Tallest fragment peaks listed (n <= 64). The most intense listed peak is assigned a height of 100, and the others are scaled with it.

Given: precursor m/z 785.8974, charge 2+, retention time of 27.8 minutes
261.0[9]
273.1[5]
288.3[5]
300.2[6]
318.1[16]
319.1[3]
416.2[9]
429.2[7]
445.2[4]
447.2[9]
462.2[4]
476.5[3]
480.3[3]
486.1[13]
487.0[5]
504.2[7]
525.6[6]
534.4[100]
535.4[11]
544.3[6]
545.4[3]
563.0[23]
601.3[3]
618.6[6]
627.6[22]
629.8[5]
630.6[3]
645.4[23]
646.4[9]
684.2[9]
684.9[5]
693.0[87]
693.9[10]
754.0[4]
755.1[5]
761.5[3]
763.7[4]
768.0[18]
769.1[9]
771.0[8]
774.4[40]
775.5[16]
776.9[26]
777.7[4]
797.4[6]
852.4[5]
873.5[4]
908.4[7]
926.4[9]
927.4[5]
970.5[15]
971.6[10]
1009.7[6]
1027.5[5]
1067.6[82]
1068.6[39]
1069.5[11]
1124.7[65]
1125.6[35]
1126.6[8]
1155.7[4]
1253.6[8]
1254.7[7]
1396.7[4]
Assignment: SVMEGPPVETQQLR [firm]
Modified residues: none | Formula: C66H111N19O23S | Cleavages seen: 12 of 13 | Source protein: Methyltransferase type 11 domain-containing protein (Tb08.5H5.90, Q57UL4) | Protein positions: 192-205 | Measured neutral mass: 1569.780 Da
Fragment ions: 288.3 is y2; 416.2 is y3; 544.3 is y4; 645.4 is y5; 774.4 is y6; 873.5 is y7; 970.5 is y8; 1067.6 is y9; 534.4 is y9++; 1124.7 is y10; 563.0 is y10++; 1253.6 is y11; 627.6 is y11++; 693.0 is y12++; 318.1 is b3; 447.2 is b4; 504.2 is b5; 601.3 is b6; 797.4 is b8; 926.4 is b9; 1027.5 is b10; 1396.7 is b13; 300.2 is b3-H2O; 429.2 is b4-H2O; 486.1 is b5-H2O; 908.4 is b9-H2O; 776.9 is p-H2O++; 487.0 is b5-H2O 13C; 646.4 is y5 13C; 775.5 is y6 13C; 927.4 is b9 13C; 971.6 is y8 13C; 1068.6 is y9 13C; 1125.6 is y10 13C; 1254.7 is y11 13C

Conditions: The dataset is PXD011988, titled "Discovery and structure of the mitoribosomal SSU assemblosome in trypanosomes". organism=Trypanosoma brucei brucei TREU927. Sample details: strain: TREU927; material: affinity-purified mitoribosomal small subunit assembly intermediate. enzyme=trypsin. Which instrument? LTQ Orbitrap Elite. The fragment scans are low resolution (about ±0.5 m/z).